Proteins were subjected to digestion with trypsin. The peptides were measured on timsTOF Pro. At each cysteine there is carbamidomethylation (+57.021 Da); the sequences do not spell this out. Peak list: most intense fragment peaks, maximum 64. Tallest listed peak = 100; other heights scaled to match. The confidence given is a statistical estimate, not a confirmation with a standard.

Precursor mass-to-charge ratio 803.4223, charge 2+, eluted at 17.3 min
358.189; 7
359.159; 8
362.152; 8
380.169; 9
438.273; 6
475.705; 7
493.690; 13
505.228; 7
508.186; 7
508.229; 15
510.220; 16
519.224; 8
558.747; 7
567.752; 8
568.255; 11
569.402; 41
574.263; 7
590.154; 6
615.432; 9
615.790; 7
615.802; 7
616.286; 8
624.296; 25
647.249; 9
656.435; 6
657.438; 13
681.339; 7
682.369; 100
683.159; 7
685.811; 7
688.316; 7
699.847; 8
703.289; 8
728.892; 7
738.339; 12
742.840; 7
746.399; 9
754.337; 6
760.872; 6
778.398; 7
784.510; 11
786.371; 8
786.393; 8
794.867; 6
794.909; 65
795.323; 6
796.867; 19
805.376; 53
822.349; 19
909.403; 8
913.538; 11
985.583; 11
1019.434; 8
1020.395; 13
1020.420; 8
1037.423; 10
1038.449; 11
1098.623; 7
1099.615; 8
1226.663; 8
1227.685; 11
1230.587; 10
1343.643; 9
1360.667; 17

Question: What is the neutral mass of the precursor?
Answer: It comes to 1604.830 Da, via (m/z − 1.00728) × 2.

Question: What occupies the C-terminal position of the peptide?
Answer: Lysine (K).

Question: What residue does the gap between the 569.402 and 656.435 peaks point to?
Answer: The distance between the peaks is 87.033, which fits the residue mass of serine (S), 87.032.

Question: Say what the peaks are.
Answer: 682.369 is y12++, 794.909 is prec-NH3++, 569.402 is y5+, 624.296 is b11++, 822.349 is b7+, 1360.667 is b12+, 510.220 is b9-H2O++, 508.229 is b4+, 913.538 is y8+, 1037.423 is b9+, 380.169 is b3+, 746.399 is y13++, 1343.643 is b12-NH3+, 519.224 is b9++, 616.286 is b11-NH3++ 13C, 1020.420 is b9-NH3+, 362.152 is b3-H2O+, 1226.663 is y11+, 567.752 is b10++, 1019.434 is b9-H2O+, 558.747 is b10-H2O++, 475.705 is b8++, 615.790 is b11-NH3++, 1098.623 is y10+, 656.435 is y6+

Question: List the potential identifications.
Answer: NQHQNAEQSPLIVK (prob. 99%)

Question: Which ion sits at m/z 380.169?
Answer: m/z: 380.169 | Ion: b3+ | Description: the first 3 residues (NQH), charge 1+

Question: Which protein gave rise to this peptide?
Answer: C2H2-type domain-containing protein (XAT740_LOCUS42645, A0A815WM26, Adineta ricciae), residues 93 to 106 (shared; other genes: 1).

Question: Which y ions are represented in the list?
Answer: y5, y6, y8, y10, y11, y12 and y13.

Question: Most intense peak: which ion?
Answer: What appears at m/z 682.369 is y12++, namely the last 12 residues (HQNAEQSPLIVK), charge 2+.